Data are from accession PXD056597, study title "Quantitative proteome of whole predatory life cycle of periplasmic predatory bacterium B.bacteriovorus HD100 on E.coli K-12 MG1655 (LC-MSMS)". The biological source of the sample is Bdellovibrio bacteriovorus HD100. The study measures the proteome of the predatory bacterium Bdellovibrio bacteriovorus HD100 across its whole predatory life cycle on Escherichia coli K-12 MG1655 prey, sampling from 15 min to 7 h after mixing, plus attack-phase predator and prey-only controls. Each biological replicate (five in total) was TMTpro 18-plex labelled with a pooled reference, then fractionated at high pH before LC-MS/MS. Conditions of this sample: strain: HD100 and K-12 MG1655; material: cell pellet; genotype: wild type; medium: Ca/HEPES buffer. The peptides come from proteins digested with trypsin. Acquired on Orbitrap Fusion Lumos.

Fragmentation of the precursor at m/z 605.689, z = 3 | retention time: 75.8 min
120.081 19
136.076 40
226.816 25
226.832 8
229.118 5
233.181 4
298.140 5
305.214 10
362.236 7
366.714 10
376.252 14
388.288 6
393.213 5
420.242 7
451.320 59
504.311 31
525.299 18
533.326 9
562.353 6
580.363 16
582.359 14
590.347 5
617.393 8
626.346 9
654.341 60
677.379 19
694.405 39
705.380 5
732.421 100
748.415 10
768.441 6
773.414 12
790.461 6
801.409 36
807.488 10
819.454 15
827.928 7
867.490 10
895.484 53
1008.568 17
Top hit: [+304.2071]-AQLDYLINEK[+304.2071]
How sure: 0.99
Share of listed intensity explained: 59%; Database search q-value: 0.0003; Protein match: Survival protein SurA (surA, Q6MRQ7); Position in protein: 61-70; Species: Bdellovibrio bacteriovorus; Precursor neutral mass: 1814.045 Da; Order not fixed by the main ion series: none
Ion assignments: {"y1": 451.320, "y2": 580.363, "y3": 694.405, "y4": 807.488, "b1": 376.252, "b2": 504.311, "b3": 617.393, "b4": 732.421, "b5": 895.484, "b6": 1008.568, "y2-18": 562.353, "y3-17": 677.379, "y4-17": 790.461, "a5": 867.490, "internal-LD": 229.118, "immonium Y": 136.076, "tag ion": 305.214}